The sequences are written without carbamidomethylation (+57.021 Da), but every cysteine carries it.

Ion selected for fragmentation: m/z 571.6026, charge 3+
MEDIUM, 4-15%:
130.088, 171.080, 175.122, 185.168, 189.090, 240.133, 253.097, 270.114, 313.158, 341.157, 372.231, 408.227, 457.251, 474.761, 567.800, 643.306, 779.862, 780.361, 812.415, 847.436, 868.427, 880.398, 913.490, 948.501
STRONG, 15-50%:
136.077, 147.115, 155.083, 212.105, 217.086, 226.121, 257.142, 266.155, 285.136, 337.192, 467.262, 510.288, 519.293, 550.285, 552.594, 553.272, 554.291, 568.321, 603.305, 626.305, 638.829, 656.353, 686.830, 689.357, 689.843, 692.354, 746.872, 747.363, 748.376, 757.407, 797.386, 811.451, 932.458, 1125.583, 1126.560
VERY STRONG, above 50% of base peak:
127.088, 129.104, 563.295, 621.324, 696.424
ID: GPGESCPDGVTHSISGR
Match probability: 0.99
Mods: only the fixed ones | Precursor mass error: +16.1 ppm | Intensity explained: 29% | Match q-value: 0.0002 | Organism: Homo sapiens | Neutral mass: 1711.786 Da | Specificity: one end was not made by the enzyme
Fragment ions: y1 175.122, y5 519.293, y6 656.353, y7 757.407, y9 913.490, y9^2 457.251, y11 1125.583, y11^2 563.295, y12^2 643.306, y13^2 686.830, y15^2 779.862, y16^3 552.594, b2 155.083, b3 212.105, y11-H2O^2 554.291, a2 127.088, internal PDG 270.114, y15^2 iso1 780.361

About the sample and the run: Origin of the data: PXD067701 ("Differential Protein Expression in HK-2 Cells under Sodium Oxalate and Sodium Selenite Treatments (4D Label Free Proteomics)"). The biological material was derived from Homo sapiens. Recorded for this sample: strain: HK-2; material: cells; treatment: sodium oxalate. Protease for the digest: trypsin. Spectra were acquired by HCD fragmentation; the instrument was Q Exactive.